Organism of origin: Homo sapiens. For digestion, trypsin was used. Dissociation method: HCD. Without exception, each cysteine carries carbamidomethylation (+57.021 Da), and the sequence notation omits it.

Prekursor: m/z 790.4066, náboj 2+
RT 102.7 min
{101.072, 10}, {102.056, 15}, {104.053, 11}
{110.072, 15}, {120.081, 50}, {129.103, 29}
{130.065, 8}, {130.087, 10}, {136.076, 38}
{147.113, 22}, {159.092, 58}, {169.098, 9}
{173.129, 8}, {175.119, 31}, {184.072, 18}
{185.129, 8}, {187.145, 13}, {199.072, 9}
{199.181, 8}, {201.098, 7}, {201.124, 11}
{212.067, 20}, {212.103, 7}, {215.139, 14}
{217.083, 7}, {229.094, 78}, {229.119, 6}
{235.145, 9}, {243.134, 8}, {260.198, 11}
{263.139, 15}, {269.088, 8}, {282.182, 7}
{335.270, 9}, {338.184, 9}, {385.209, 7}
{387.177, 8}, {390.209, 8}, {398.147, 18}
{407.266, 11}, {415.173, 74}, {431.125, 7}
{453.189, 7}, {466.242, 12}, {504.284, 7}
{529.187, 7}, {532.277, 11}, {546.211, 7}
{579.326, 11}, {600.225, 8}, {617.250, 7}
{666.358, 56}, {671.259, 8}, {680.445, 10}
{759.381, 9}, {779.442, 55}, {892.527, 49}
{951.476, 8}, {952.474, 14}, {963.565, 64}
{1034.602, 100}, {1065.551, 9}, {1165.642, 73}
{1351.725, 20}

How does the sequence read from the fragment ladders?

In neutral form, the 2+ precursor at m/z 790.4066 has a mass of 1578.799 Da.

y-ion series, C-terminus onward, starting at 19.018 (water plus a proton):
y1 175.119: +156.101 = R
y2 338.184: +163.065 = Y
y3 466.242: +128.058 = Q
y4 579.326: +113.084 = L/I
y5 666.358: +87.032 = S
y6 779.442: +113.084 = L/I
y7 892.527: +113.085 = L/I
y8 963.565: +71.038 = A
y9 1034.602: +71.037 = A
y10 1165.642: +131.040 = M
y11 1351.725: +186.083 = W
Difference between MH+ and the last y ion: 228.08 = a gap that could be M + P, or N + N

b ladder from the N-terminus, baseline proton = 1.007:
b2 229.094: +228.087 = a gap that could be M + P, or N + N
b3 415.173: +186.079 = W
b4 546.211: +131.038 = M
b5 617.250: +71.039 = A

That gives <gap 228.087>WMAALLSLQYR; these steps do not settle the rest. Read L as L or I.

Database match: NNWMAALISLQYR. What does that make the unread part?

228.087 Da is NN, whose residues add up to 228.086.
Calculated mass 1578.798 Da; observed 1578.799 Da.

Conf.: 99%
Peak assignments: 101.07 imm Q; 104.05 imm M; 136.08 imm Y; 159.09 imm W; 173.13 internal IS-CO; 175.12 y1; 185.13 internal AL; 201.10 a2; 201.12 internal IS; 212.07 b2-NH3; 229.09 b2; 338.18 y2; 387.18 a3; 398.15 b3-NH3; 415.17 b3; 466.24 y3; 529.19 b4-NH3; 546.21 b4; 579.33 y4; 600.23 b5-NH3; 617.25 b5; 666.36 y5; 671.26 b6-NH3; 779.44 y6; 892.53 y7; 963.57 y8; 1034.60 y9; 1165.64 y10; 1351.73 y11